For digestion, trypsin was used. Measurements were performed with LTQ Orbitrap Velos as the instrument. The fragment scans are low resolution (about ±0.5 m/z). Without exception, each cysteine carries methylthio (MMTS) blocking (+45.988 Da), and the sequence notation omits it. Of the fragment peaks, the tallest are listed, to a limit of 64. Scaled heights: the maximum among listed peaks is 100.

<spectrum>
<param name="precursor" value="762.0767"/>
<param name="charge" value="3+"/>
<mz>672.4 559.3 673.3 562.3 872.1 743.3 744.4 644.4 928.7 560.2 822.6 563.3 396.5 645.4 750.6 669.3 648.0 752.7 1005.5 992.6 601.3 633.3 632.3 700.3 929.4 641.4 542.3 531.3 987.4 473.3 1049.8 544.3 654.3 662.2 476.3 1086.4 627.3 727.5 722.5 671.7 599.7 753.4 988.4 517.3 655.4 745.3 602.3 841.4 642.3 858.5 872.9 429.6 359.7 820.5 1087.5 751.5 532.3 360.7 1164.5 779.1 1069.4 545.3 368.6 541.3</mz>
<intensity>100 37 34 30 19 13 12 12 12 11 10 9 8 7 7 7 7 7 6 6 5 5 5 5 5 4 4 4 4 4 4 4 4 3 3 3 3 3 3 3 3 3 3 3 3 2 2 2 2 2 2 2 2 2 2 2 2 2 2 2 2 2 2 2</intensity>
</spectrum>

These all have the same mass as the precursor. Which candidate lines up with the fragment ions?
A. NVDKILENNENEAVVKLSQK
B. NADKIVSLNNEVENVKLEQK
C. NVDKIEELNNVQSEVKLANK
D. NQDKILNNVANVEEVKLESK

NADKIVSLNNEVENVKLEQK, option B.

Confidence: 0.99
Fragment annotation: y4 (517.3); y7 +NVK (858.5); y8 +E (987.4); y12(2+) (722.5); y14(2+) +SL (822.6); y15(2+) +V (872.1); y16(2+) +I (928.7); y17(2+) +K (992.6); b5 (542.3); b6 +V (641.4); b15(2+) (820.5); b18(2+) +KLE (1005.5); y6-NH3 (727.5); b6 isotope (642.3); y8 isotope (988.4)